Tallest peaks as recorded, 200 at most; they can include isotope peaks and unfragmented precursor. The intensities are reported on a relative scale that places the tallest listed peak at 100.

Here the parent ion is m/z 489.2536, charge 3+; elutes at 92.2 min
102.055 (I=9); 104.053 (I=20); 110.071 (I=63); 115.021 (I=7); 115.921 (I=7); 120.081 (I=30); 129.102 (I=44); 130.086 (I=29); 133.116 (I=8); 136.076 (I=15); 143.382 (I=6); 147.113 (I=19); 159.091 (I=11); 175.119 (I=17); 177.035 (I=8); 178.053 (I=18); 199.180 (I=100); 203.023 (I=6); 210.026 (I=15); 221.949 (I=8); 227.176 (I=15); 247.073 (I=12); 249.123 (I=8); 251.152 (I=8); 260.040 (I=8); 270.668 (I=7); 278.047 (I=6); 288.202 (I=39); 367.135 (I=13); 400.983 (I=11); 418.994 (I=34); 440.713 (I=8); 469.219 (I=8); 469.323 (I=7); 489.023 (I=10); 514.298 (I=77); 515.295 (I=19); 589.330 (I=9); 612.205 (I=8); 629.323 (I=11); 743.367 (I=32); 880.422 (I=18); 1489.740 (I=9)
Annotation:
102.055,imm(E)
104.053,imm(M)
110.071,imm(H)
175.119,y1
199.180,a2
227.176,b2
247.073,internal MD
251.152,internal LH
288.202,y2
367.135,internal HND
440.713,y7 2+
514.298,y4
629.323,y5
743.367,y6
880.422,y7
Best match: LIMDLHNDPELR - confident, 99%
Chemical formula: C63H104N18O20S | Monoisotopic mass: 1464.7395 Da | Precursor mass error: -0.4 ppm | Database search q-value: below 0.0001 | Protein: Uncharacterized protein (LtaPh_3315600, A0A640KQV2) | Location: 234-245 | Taxon: Leishmania tarentolae

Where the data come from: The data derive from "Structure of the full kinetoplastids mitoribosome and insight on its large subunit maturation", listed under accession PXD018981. Species in the dataset: Leishmania tarentolae and Trypanosoma cruzi cruzi. enzyme=trypsin. Acquisition instrument: Q Exactive.